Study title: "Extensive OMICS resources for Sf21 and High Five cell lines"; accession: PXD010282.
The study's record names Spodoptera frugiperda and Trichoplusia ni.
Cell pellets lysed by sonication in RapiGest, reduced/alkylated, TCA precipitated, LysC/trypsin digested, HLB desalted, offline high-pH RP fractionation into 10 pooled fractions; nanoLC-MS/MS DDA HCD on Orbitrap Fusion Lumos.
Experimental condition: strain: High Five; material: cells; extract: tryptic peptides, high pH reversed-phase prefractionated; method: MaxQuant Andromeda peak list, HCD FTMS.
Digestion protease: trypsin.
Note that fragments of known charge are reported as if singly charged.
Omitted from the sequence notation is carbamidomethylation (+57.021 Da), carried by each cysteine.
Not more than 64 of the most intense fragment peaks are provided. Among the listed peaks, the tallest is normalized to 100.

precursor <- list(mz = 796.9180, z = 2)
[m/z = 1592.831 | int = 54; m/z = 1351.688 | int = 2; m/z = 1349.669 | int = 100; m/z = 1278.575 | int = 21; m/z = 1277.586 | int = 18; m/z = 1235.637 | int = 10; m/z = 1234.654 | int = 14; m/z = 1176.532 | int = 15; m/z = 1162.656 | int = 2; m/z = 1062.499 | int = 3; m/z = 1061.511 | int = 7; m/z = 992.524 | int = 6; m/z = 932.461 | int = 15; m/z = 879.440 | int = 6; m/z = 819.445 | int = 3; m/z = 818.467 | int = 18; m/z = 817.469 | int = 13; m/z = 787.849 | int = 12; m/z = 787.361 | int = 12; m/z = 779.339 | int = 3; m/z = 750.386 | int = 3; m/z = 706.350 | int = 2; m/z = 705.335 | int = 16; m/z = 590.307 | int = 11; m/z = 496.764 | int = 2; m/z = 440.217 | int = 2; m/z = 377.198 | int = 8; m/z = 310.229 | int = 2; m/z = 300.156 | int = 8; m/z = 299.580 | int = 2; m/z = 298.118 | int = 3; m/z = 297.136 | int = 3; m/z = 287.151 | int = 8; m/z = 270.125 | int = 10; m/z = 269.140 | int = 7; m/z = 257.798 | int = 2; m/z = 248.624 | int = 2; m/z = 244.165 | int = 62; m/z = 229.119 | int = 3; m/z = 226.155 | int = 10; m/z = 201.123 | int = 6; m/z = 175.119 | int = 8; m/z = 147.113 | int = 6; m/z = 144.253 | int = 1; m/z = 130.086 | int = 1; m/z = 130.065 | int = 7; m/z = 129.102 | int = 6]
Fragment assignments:
y1-H2O: 129.102
y1-NH3: 130.086
y1: 147.113
a2: 201.123
y2-H2O: 226.155
b2: 229.119
y2: 244.165
b7++: 440.217
b8++: 496.764
b6: 750.386
b7: 879.440
b8: 992.524
b10: 1234.654
b11: 1349.669
prec: 1592.831
Best hit: DLHRIDEIIEDPK
Estimated confidence: 99%
PTMs: none
Formula: C69H113N19O24
Calculated monoisotopic mass: 1591.8206 Da
Precursor mass error: +0.5 ppm
Protein match: Arginine-hydroxylase NDUFAF5, mitochondrial (LOC113498678, A0A7E5W249)
Species: Trichoplusia ni
Order not shown by the fragments: D1-L2, H3-D6, I9-E10